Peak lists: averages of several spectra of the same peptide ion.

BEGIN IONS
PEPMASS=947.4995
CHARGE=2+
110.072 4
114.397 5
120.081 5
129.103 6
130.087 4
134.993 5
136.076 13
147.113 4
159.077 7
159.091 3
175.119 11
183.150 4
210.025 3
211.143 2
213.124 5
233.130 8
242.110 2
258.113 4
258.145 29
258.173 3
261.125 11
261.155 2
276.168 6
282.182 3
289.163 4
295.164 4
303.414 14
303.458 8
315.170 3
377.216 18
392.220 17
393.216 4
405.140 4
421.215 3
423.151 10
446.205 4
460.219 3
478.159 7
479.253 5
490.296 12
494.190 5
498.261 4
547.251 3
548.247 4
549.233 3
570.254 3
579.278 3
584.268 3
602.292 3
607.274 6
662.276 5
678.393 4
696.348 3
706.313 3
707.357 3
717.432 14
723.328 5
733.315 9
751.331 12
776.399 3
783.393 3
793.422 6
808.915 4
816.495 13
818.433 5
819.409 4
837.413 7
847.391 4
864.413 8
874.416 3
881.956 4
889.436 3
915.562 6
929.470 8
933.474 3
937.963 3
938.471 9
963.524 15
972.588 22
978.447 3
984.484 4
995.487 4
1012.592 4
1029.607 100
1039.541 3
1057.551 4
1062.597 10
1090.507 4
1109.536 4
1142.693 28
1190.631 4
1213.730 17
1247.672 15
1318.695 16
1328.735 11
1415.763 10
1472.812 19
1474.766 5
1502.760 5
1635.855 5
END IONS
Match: SAVYGSDAIGGVVN[Deamidated]IITTR
Match probability: 99%
Mods: deamidation on N14
Formula: C82H136N22O29
Calculated mass: 1892.9844 Da
Intensity explained: 21%
Bond coverage: 10 of 18
From protein: Vitamin B12 transporter BtuB (btuB, P06129)
Position in protein: 135-153
Organism: Escherichia coli
Order not fixed by the main ion series: S1-A2, G5-A8, V12-I15
Assignments: 136.076 imm. Y, 159.077 b2, 175.119 y1, 258.145 b3, 276.168 y2, 377.216 y3, 393.216 a4, 421.215 b4, 423.151 internal-YGSD, 460.219 b5-H2O, 490.296 y4, 547.251 b6-H2O, 662.276 b7-H2O, 723.328 a8, 733.315 b8-H2O, 751.331 b8, 864.413 b9, 978.447 b11, 1012.592 y10-H2O

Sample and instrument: Organism: Escherichia coli. Fragmented using HCD.